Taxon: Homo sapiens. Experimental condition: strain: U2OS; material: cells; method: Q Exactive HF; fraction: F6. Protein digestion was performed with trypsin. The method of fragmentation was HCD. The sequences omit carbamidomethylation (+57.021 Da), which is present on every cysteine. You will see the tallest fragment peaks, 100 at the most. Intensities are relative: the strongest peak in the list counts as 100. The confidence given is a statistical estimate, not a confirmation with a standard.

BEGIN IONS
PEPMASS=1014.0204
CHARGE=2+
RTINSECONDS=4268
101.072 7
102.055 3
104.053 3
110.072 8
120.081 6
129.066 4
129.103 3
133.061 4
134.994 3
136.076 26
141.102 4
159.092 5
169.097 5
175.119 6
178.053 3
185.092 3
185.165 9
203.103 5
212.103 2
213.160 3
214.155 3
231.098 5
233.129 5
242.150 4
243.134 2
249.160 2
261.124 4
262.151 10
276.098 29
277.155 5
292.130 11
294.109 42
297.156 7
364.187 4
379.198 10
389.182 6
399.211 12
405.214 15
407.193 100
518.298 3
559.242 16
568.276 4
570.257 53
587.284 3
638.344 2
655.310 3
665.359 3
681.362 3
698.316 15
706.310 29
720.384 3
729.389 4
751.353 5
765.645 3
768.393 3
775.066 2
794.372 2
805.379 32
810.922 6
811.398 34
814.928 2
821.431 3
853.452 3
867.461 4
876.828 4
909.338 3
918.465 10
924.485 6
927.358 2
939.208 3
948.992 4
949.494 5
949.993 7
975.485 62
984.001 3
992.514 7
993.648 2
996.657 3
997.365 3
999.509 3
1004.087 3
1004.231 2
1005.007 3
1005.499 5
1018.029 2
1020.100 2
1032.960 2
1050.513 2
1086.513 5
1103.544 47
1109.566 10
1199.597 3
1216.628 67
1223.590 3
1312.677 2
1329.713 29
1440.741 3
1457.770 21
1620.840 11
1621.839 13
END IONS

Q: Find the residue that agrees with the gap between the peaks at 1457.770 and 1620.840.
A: Subtraction gives 163.070, which matches the residue mass of tyrosine (Y) (163.063).

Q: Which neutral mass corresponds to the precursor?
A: Evaluating 2 × (m/z − 1.00728) gives 2026.026 Da.

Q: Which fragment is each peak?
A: {"y1": 175.119, "y2": 262.151, "y3": 399.211, "y4": 559.242, "y5": 706.310, "y6": 805.379, "y7": 918.465, "y8": 975.485, "y9": 1103.544, "y10": 1216.628, "y11": 1329.713, "y11 2+": 665.359, "y12": 1457.770, "y12 2+": 729.389, "y13": 1620.840, "y13 2+": 810.922, "y14 2+": 867.461, "y15 2+": 948.992, "b2": 294.109, "b3": 407.193, "b4": 570.257, "b5": 698.316, "b6": 811.398, "b7": 924.485, "b9": 1109.566, "y9-NH3": 1086.513, "y10-NH3": 1199.597, "y11-NH3": 1312.677, "y12-NH3": 1440.741, "y12-H2O 2+": 720.384, "b2-H2O": 276.098, "b3-H2O": 389.182, "b6-NH3": 794.372, "a3": 379.198, "prec-H2O 2+": 1005.007, "prec-NH3 2+": 1005.499, "internal IV-CO": 185.165, "internal IV": 213.160, "internal QI-CO": 214.155, "internal QI": 242.150, "internal YL-CO": 249.160, "internal YL": 277.155, "internal YQ": 292.130, "internal LYQ": 405.214, "internal LYQI": 518.298, "internal YLYQ": 568.276, "Imm-Q": 101.072, "Imm-H": 110.072, "Imm-F": 120.081, "Imm-Y": 136.076, "y15 2+ 13C": 949.494, "y15 2+ 13C2": 949.993, "y13 13C": 1621.839}

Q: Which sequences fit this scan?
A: [Carbamyl]-SYLYQILQGIVFCHSR
P(correct): 90%
Not ruled out: n/a

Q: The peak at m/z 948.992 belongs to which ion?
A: m/z 948.992 is due to y15 2+, that is, the last 15 residues (YLYQILQGIVFCHSR), charge 2+.

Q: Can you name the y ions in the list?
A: y1, y2, y3, y4, y5, y6, y7, y8, y9, y10, y11, y12, y13, y14 and y15.

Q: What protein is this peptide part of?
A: Cyclin-dependent kinase 1 (CDK1, P06493), residues 107 to 122.